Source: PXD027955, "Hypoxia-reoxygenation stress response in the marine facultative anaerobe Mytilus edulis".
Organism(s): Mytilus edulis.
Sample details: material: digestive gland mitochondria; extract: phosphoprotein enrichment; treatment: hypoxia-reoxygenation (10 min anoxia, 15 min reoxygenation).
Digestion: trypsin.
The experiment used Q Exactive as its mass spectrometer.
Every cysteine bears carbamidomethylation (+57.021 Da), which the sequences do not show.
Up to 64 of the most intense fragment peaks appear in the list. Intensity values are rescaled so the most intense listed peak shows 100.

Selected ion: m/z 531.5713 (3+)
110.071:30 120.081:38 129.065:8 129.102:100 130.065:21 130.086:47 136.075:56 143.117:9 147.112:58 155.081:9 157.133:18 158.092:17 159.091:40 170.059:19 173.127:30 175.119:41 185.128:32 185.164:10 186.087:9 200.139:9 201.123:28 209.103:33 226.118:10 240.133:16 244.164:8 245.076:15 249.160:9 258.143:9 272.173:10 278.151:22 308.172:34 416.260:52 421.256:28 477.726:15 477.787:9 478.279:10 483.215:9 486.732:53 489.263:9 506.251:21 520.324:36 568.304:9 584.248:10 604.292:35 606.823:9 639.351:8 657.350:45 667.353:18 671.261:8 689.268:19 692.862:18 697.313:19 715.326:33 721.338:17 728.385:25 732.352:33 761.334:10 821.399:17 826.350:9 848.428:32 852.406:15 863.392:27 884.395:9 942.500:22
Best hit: WGQETQMQDENVK, 90%
Modifications: none
Chemical formula: C66H101N19O25S
Calculated mass: 1591.6937 Da
Error: -1.0 ppm
Share of listed intensity explained: 26%
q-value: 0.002
From protein: Galectin (MEDL_20561, A0A8S3RA59)
Precursor neutral mass: 1591.692 Da
Peak identities: y1-18 = 129.102, y1-17 = 130.086, y1 = 147.112, W immonium = 159.091, y4 = 489.263, b5-18 = 584.248, y5 = 604.292, y6-17 = 715.326, y6 = 732.352, y7 = 863.392